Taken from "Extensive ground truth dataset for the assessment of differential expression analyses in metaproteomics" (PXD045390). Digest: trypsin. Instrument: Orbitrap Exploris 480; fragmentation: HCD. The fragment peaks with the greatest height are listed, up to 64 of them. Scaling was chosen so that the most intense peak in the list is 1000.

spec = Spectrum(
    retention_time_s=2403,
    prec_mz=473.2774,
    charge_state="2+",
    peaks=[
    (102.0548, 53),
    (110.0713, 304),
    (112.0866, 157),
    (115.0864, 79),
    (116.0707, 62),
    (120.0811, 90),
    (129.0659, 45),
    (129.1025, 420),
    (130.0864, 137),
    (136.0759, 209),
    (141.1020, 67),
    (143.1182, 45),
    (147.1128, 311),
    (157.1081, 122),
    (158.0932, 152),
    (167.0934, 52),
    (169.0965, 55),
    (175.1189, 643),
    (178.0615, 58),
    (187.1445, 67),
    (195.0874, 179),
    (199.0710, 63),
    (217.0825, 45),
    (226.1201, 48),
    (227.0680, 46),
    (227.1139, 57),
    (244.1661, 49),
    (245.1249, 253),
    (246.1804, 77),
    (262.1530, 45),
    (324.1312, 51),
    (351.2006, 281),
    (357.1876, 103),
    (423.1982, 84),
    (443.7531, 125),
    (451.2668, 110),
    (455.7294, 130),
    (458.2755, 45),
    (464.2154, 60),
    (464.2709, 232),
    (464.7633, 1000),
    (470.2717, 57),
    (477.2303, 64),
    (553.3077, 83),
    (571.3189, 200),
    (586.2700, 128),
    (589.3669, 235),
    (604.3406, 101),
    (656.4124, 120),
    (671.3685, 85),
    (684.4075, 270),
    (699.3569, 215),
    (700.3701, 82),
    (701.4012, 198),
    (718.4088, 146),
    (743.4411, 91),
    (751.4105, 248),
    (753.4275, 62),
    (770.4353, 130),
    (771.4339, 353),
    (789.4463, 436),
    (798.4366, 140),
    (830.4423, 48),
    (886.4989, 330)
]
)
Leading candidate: RAELTISR (very high)
Monoisotopic mass: 944.5403 Da
Explained intensity: 48%
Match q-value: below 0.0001
Residues the ladder does not order: none
Explained peaks:
immonium E 102.05
immonium R-NH3 112.09
y1-H2O 157.11
y1-NH3 158.09
y1 175.12
y2-NH3 245.12
y2 262.15
b3 357.19
y4-H2O 458.28
p-H2O++ 464.27
p-NH3++ 464.76
b4 470.27
b5-H2O 553.31
b5 571.32
y5 589.37
a6 656.41
b6 684.41
y6 718.41
a7 743.44
b7-H2O 753.43
b7 771.43
y7 789.45